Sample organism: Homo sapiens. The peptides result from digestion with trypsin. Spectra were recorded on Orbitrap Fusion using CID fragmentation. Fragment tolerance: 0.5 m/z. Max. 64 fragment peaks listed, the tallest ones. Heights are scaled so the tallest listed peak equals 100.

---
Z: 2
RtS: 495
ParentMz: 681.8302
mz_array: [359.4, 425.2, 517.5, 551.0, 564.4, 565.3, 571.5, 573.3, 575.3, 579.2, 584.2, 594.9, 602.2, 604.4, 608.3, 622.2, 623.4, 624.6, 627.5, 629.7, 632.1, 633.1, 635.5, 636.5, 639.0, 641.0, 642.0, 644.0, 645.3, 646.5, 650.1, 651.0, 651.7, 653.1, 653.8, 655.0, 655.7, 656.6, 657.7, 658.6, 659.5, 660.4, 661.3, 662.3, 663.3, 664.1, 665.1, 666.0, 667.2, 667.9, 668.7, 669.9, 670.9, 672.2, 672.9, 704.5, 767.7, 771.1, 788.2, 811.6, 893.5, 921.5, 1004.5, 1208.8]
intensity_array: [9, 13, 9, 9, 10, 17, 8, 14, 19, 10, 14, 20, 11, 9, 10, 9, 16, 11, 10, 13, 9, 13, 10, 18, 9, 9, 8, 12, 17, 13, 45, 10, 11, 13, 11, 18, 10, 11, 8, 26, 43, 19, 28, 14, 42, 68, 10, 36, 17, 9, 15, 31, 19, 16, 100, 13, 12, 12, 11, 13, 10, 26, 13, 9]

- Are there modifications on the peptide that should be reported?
  Yes, a TMT 6/10/11-plex tag on the N-terminus, carbamidomethylation on C6 and acetylation on K8.

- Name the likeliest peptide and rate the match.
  {"[+229.1629]-ESEEGC[+57.0215]PK[+42.0106]R": 0.99}

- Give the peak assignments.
  p-H2O²⁺ = 672.9 | y5 = 659.5 | b6 = 921.5 | y5 isotope = 660.4 | b3 = 575.3 | y8 = 1004.5 | b4 = 704.5 | y4 = 602.2 | b1 = 359.4

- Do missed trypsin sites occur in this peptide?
  None.

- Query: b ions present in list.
  b1, b3, b4 and b6.

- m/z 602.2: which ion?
  Ion: y4. m/z: 602.2. Corresponds to the last 4 residues (CPKR), charge 1+.

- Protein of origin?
  17S U2 SnRNP complex component HTATSF1 (HTATSF1, O43719), residues 466 to 474.